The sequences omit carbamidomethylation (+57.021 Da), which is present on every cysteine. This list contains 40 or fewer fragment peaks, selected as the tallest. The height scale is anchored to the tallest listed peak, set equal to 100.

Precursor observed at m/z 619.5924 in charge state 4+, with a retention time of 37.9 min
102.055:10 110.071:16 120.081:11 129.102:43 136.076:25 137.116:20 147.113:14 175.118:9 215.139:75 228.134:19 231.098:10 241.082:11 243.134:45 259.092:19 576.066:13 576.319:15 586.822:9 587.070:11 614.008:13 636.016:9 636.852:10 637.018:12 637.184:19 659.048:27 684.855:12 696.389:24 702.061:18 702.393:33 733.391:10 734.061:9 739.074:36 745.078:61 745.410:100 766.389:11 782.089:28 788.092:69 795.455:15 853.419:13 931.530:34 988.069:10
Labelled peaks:
| m/z | ion |
|---|---|
| 147.11 | y1 |
| 795.46 | y14^2 |
| 931.53 | y17^2 |
| 988.07 | y18^2 |
| 659.05 | y18^3 |
| 702.06 | y19^3 |
| 745.08 | y20^3 |
| 788.09 | y21^3 |
| 243.13 | b2 |
| 129.10 | y1-18 |
| 215.14 | a2 |
| 231.10 | internal EE-28 |
| 241.08 | internal EE-18 |
| 259.09 | internal EE |
| 102.06 | Imm-E |
| 120.08 | Imm-F |
| 702.39 | y19^3 iso1 |
| 745.41 | y20^3 iso1 |
First choice: IEEELGSKAKFAGRNFRNPLAK (90%)
Molecular formula: C110H179N33O32 | Error: +0.4 ppm | Intensity explained: 64% | Protein match: Alpha-enolase (ENO1, P06733) | Observed mass: 2474.340 Da

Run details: The sample was taken from Homo sapiens. Conditions of this sample: material: cell lysate; method: SILAC, Q Exactive; silac pair: MCF-10A vs MCF-7. Peptides were generated by digestion with trypsin. Method used for fragmentation: HCD.